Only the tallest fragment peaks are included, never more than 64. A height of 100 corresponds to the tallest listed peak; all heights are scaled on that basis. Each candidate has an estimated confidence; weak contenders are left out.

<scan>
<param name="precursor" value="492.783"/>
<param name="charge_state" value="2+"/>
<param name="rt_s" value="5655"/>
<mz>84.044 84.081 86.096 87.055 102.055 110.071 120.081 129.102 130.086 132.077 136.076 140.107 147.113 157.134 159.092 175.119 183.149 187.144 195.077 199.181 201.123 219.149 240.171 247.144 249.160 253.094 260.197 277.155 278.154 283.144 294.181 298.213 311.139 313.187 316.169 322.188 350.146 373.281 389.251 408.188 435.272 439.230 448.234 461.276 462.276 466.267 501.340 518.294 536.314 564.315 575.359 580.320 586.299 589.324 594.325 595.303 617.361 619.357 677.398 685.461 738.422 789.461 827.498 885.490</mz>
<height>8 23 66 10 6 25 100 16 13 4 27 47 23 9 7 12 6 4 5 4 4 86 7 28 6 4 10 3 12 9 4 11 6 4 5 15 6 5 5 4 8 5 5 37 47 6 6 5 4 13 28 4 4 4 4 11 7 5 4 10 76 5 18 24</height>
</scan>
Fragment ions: 147.113 -> y1 +K, 278.154 -> y2 +M, 462.276 -> y3 +K[+56.0262], 575.359 -> y4 +L, 738.422 -> y5 +Y, 885.490 -> y6 +F, 247.144 -> b2 +VF, 129.102 -> y1-H2O, 130.086 -> y1-NH3, 219.149 -> a2, 249.160 -> internal YL-CO, 277.155 -> internal YL, 283.144 -> internal FY-CO, 298.213 -> internal LK[+56.0262], 311.139 -> internal FY, 316.169 -> internal K[+56.0262]M, 461.276 -> internal YLK[+56.0262], 84.081 -> Imm-K-NH3, 86.096 -> Imm-L/I, 120.081 -> Imm-F, 136.076 -> Imm-Y
Putative peptide: VFYLK[+56.0262]MK
How sure: 90%
Not ruled out: none in contention
Modified residues: propionylation on K5
Molecular formula: C49H77N9O10S
Residues the ladder does not order: none

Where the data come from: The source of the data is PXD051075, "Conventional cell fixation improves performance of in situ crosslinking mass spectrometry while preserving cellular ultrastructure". Species listed for the study: Escherichia coli and Homo sapiens. Conditions of this sample: strain: A549; material: cells; treatment: no fixation; dose: 1 mM labeling reagent; time: 30 min labeling; medium: Ham's F-12K with 10% FBS. Digestion protease: trypsin. Spectra were recorded on Orbitrap Eclipse using HCD fragmentation.